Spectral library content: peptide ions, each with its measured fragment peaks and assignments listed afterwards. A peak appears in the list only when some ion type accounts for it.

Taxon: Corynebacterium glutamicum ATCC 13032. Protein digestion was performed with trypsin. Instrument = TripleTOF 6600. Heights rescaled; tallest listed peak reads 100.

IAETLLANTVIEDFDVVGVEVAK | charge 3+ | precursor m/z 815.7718
120.081   76 [imm(F)]
129.102   42 [y1-H2O]
147.113   26 [y1]
157.098   45 [internal-VG]
157.134   29 [a2]
185.129   52 [b2]
201.124   28 [y2-NH3]
215.138   41 [internal-TL]
218.150   56 [y2]
229.119   26 [internal-VE]
235.107   39 [internal-DF-CO]
243.135   21 [internal-IE]
256.167   28 [internal-VVG]
263.103   28 [internal-DF]
286.140   50 [internal-GVE]
299.173   29 [internal-LAN]
302.134   34 [internal-AET]
314.172   27 [b3]
317.219   34 [y3]
326.170   16 [internal-ETL-H2O]
328.221   18 [internal-TLL]
344.182   19 [internal-ETL]
378.132   42 [internal-DFD]
385.207   61 [internal-VGVE]
397.207   58 [b4-H2O]
415.217   50 [b4]
428.251   34 [y4-H2O]
446.255   46 [y4]
477.194   20 [internal-DFDV]
500.307   25 [a5]
507.169   25 [internal-EDFD]
510.287   42 [b5-H2O]
528.302   55 [b5]
545.328   18 [y5]
602.348   100 [y6]
623.370   17 [b6-H2O]
701.416   67 [y7]
800.488   27 [y8]
909.498   27 [b9-H2O]
915.514   23 [y9]
P(correct): 99%

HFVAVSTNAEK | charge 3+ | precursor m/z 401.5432
110.072   67 [imm(H)]
129.102   58 [y1-H2O]
147.114   34 [y1]
257.141   56 [a2]
347.195   16 [y3]
366.188   100 [b3-H2O]
384.201   27 [b3]
455.242   64 [b4]
461.235   27 [y4]
562.292   17 [y5]
649.308   21 [y6]
P(correct): 99%